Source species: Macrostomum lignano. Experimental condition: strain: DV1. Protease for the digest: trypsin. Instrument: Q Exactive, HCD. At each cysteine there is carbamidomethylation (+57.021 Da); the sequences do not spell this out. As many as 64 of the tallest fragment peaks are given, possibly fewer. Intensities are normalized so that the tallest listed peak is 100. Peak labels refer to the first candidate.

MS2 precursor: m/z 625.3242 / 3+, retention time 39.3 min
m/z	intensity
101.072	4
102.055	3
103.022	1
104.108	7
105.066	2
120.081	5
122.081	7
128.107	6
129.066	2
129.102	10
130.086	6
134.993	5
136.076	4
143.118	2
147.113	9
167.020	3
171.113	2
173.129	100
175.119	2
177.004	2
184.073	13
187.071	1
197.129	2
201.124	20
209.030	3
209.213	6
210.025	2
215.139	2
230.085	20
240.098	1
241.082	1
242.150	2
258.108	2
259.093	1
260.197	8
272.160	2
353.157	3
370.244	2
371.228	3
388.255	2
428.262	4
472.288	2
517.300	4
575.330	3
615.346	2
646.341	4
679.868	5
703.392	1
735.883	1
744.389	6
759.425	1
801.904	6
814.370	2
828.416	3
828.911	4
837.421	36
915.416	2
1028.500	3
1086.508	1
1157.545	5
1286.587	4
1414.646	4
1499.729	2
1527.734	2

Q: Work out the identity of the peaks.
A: 147.113 -> y1 +K | 260.197 -> y2 +L | 388.255 -> y3 +Q | 517.300 -> y4 +E | 646.341 -> y5 +E | 759.425 -> y6 +L | 615.346 -> y10^2+ | 679.868 -> y11^2+ +E | 744.389 -> y12^2+ +E | 801.904 -> y13^2+ +D | 837.421 -> y14^2+ +A | 201.124 -> b2 +SI | 272.160 -> b3 +A | 129.102 -> y1-H2O | 130.086 -> y1-NH3 | 370.244 -> y3-H2O | 371.228 -> y3-NH3 | 735.883 -> y12-NH3^2+ | 828.416 -> y14-H2O^2+ | 828.911 -> y14-NH3^2+ | 173.129 -> a2 | 187.071 -> int(AD) | 197.129 -> int(TL-H2O) | 215.139 -> int(TL) | 240.098 -> int(EQ-H2O) | 241.082 -> int(EE-H2O) | 242.150 -> int(QL) | 258.108 -> int(EQ) | 259.093 -> int(EE) | 101.072 -> Q immonium | 102.055 -> E immonium

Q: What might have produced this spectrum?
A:
  SIADEERVNTLEEQLK (very strong)